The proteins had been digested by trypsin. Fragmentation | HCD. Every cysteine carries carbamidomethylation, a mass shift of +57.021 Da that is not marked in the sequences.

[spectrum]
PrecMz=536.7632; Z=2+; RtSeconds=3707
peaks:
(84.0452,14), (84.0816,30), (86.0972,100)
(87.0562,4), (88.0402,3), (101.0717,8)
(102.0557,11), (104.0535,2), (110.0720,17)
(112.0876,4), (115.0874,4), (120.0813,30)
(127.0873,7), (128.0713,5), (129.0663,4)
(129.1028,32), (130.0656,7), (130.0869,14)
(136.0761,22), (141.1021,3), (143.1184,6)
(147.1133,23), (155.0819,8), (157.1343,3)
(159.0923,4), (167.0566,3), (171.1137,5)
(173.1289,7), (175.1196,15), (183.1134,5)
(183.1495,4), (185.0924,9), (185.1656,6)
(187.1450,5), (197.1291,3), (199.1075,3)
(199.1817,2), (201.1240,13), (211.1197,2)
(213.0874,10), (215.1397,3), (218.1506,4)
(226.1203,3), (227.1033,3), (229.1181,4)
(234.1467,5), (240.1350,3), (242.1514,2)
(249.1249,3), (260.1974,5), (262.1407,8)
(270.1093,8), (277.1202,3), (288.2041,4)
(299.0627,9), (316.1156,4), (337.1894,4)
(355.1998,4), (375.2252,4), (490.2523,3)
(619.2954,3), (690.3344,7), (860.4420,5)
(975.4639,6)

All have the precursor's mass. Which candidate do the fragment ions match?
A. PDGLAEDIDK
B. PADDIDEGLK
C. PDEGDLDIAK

Choice A (PDGLAEDIDK). For the b and y ions, the match counts are 10 for A, 3 for B and 5 for C.

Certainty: 0.99
Fragment assignments: 84.05: immonium E-H2O, 84.08: immonium K-NH3, 86.10: immonium L/I, 88.04: immonium D, 102.06: immonium E, 129.10: y1-H2O, 130.09: y1-NH3, 147.11: y1, 185.09: a2, 213.09: b2, 242.15: internal GLA, 262.14: y2, 270.11: b3, 316.12: internal AED, 375.23: y3, 490.25: y4, 619.30: y5, 690.33: y6, 860.44: y8, 975.46: y9